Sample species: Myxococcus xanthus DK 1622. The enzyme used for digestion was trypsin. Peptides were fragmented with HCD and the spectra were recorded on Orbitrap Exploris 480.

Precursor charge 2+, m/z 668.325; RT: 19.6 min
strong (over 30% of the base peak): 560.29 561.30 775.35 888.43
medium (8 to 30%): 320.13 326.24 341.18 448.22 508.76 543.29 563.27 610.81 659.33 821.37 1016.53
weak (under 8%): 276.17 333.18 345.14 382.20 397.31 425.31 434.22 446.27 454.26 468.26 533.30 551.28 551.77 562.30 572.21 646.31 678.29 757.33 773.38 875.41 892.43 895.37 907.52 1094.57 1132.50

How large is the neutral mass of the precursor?
The m/z less the proton mass (1.00728), all multiplied by 2, is 1334.635 Da.

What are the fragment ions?
333.18 [y(3)+] | 434.22 [y(4)+] | 563.27 [y(5)+] | 678.29 [y(6)+] | 775.35 [y(7)+] | 888.43 [y(8)+] | 1016.53 [y(9)+] | 508.76 [y(9)++] | 610.81 [y(11)++] | 320.13 [b(3)+] | 448.22 [b(4)+] | 561.30 [b(5)+] | 773.38 [b(7)+] | 1132.50 [b(10)+] | 757.33 [y(7)-H2O+] | 543.29 [b(5)-H2O+] | 659.33 [precursor-H2O++] | 446.27 [internal GFKL] | 454.26 [internal KLPD]

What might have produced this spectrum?
DGFKLPDETEGK
Estimated confidence: very strong

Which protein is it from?
Phosphoglucosamine mutase (glmM, Q1D498), residues 124 to 135.

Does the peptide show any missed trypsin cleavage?
Yes; the enzyme missed 1, after K4.

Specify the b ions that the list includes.
b3, b4, b5, b7 and b10.

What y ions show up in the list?
y3, y4, y5, y6, y7, y8, y9 and y11.